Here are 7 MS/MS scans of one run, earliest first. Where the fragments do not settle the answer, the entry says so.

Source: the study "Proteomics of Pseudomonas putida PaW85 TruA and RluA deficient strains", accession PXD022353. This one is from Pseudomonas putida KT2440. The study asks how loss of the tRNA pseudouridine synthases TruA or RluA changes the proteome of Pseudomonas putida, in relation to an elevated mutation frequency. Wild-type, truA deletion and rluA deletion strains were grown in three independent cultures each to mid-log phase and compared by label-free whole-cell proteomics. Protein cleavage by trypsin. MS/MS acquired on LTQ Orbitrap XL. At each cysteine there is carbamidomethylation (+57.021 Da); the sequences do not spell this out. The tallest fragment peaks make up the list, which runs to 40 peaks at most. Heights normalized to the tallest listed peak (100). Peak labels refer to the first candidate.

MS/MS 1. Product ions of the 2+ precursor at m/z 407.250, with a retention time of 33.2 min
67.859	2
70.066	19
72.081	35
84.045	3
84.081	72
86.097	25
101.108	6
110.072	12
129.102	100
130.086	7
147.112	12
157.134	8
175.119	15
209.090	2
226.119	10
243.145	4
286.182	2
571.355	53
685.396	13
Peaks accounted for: immonium P at 70.066 | immonium V at 72.081 | immonium K-NH3 at 84.081 | immonium L/I at 86.097 | a1 at 101.108 | y1 at 175.119 | b2-NH3 at 226.119 | b2 at 243.145 | y5++ at 286.182 | y5 at 571.355 | y6 at 685.396
Proposed peptide: KNPSVIR
Chance of being right: 0.80

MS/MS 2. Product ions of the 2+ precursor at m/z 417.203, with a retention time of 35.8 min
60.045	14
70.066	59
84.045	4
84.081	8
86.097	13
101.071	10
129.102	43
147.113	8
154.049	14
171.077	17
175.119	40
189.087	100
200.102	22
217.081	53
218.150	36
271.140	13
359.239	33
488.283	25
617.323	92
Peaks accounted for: a1 at 60.045 | immonium E-H2O at 84.045 | immonium L/I at 86.097 | y1 at 175.119 | a2 at 189.087 | b2 at 217.081 | y3 at 359.239 | y4 at 488.283 | y5 at 617.323
Proposed peptide: SEEEAIR
Chance of being right: 0.80

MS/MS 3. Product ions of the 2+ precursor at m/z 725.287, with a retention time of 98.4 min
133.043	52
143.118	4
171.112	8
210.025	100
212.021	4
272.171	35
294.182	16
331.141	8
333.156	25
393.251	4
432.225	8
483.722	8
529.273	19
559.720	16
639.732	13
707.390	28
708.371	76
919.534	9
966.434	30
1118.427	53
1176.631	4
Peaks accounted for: nothing assigned
Proposed peptide: none found

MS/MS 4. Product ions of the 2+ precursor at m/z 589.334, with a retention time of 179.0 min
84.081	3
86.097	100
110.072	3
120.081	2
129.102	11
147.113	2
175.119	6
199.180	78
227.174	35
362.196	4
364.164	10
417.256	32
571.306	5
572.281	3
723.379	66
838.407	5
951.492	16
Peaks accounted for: immonium K-NH3 at 84.081 | immonium L/I at 86.097 | immonium F at 120.081 | y1-H2O at 129.102 | y1 at 147.113 | a2 at 199.180 | b2 at 227.174 | y7++ at 362.196 | y7 at 723.379 | y8 at 838.407 | y9 at 951.492
Proposed peptide: IILDPGFGFAK
Chance of being right: 0.90
Modifications: none
Explained intensity: 84%
Bond coverage: 4 of 10
Residues whose order the peaks leave open: P5-A10

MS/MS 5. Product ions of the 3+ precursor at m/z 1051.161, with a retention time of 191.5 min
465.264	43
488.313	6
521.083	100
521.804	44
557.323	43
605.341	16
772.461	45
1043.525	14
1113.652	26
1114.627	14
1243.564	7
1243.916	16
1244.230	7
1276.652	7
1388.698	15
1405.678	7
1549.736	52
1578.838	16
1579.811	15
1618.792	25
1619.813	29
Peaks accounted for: nothing assigned
Proposed peptide: unidentified

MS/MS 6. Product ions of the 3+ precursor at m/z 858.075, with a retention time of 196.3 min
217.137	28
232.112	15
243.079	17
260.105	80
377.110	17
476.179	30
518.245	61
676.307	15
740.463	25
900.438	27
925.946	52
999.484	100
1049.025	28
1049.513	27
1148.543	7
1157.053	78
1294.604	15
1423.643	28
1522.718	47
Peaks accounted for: nothing assigned
Proposed peptide: none found

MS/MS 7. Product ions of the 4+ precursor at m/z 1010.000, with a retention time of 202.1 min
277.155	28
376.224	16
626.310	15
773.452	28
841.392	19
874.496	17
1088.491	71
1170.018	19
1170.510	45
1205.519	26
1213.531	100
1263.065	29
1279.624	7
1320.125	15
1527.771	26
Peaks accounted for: nothing assigned
Proposed peptide: unassigned